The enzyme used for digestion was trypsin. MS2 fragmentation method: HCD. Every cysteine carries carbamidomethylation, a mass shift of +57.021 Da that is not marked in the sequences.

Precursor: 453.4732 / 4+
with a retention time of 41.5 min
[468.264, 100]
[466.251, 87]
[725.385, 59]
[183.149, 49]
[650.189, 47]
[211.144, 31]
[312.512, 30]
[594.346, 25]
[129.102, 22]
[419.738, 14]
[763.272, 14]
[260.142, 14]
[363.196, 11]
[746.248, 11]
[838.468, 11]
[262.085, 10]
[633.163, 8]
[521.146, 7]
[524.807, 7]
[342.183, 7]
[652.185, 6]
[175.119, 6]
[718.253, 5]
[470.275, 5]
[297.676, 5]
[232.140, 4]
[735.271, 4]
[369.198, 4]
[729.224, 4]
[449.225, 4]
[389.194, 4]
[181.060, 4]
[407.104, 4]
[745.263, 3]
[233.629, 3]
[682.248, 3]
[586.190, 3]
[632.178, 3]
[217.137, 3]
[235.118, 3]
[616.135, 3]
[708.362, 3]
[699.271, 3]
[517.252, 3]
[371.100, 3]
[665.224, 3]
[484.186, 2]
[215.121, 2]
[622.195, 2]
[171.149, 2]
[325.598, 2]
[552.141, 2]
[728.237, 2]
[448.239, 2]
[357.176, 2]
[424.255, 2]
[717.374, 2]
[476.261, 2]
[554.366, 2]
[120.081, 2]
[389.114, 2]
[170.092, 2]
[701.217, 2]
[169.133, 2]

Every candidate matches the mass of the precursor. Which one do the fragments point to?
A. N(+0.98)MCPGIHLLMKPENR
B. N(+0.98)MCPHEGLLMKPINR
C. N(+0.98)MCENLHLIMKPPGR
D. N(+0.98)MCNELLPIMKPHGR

N(+0.98)MCNELLPIMKPHGR, listed as D. Match counts for b and y ions: 3 for A, 2 for B, 6 for C and 18 for D.

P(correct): 0.95
What each peak is:
175.119,y1
232.140,y2
369.198,y3
466.251,y4
233.629,y4^2+
594.346,y5
297.676,y5^2+
725.385,y6
363.196,y6^2+
838.468,y7
419.738,y7^2+
468.264,y8^2+
312.512,y8^3+
524.807,y9^2+
407.104,b3
521.146,b4
650.189,b5
763.272,b6
448.239,y4-H2O
708.362,y6-NH3
632.178,b5-H2O
633.163,b5-NH3
745.263,b6-H2O
746.248,b6-NH3
622.195,a5
183.149,internal-LP-CO
211.144,internal-LP
235.118,internal-PH
260.142,internal-MK
342.183,internal-PIM
357.176,internal-NEL
470.275,internal-PIMK